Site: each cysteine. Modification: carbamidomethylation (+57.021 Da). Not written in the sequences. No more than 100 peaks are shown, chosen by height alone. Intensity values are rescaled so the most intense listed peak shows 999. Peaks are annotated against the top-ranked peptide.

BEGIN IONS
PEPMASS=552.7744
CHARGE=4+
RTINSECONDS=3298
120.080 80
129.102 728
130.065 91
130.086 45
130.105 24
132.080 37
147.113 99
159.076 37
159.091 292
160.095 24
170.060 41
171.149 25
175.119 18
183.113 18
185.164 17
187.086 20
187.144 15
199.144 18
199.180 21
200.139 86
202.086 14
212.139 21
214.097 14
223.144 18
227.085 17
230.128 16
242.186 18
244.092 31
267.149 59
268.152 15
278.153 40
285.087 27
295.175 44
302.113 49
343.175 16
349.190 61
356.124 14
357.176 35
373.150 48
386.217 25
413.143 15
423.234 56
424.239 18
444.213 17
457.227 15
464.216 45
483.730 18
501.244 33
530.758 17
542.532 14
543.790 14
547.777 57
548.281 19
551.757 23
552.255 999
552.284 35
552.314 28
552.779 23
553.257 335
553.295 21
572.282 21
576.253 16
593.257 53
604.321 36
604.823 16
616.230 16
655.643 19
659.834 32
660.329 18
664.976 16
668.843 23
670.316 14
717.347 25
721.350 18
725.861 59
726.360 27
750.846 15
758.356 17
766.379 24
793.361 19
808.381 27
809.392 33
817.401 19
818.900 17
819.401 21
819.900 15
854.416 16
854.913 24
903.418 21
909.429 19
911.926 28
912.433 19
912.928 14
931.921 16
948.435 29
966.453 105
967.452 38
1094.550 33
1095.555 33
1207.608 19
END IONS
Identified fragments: y1-H2O at 129.102 | y1-NH3 at 130.086 | y1-H2O isotope at 130.105 | y1 at 147.113 | imm(W) at 159.091 | imm(W) isotope at 160.095 | b2-NH3 at 183.113 | b2 at 200.139 | y2 at 278.153 | y3 at 349.190 | internal NEL at 357.176 | internal WDA at 373.150 | b3 at 386.217 | y4 at 464.216 | y9++ at 483.730 | b4 at 501.244 | y10++ at 547.777 | y10++ isotope at 548.281 | b5 at 572.282 | y5 at 593.257 | y11++ at 604.321 | y11++ isotope at 604.823 | y12-H2O++ at 659.834 | y12++ at 668.843 | y17+++ at 670.316 | y13-NH3++ at 717.347 | y6 at 721.350 | y13++ at 725.861 | y13++ isotope at 726.360 | b6 at 758.356 | y7 at 808.381 | y14++ at 818.900 | y14++ isotope at 819.401 | y14++ 2nd isotope at 819.900 | y15++ at 854.416 | y15++ isotope at 854.913 | y16-NH3++ at 903.418 | y8 at 909.429 | y16++ at 911.926 | y16++ isotope at 912.433 | y16++ 2nd isotope at 912.928 | y9-H2O at 948.435 | y9 at 966.453 | y9 isotope at 967.452 | y10 at 1094.550 | y10 isotope at 1095.555
Rank 1: AKWDAWNELKGTSKEDAMK [0.99]
Modified residues: none | Calculated mass: 2207.0681 Da | Share of listed intensity explained: 49% | Source protein: Acyl-CoA-binding protein (DBI, P07108) | Position in protein: 54-72 | Neutral mass: 2207.068 Da

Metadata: Taxonomy: Homo sapiens. Recorded for this sample: clinical group: histologically normal; time: adult; material: spinal cord; extract: SDS-PAGE gel protein fractionation; method: gel fractionation, LTQ Orbitrap Elite; fraction: 22. The peptides result from digestion with trypsin. Fragmentation was carried out by HCD.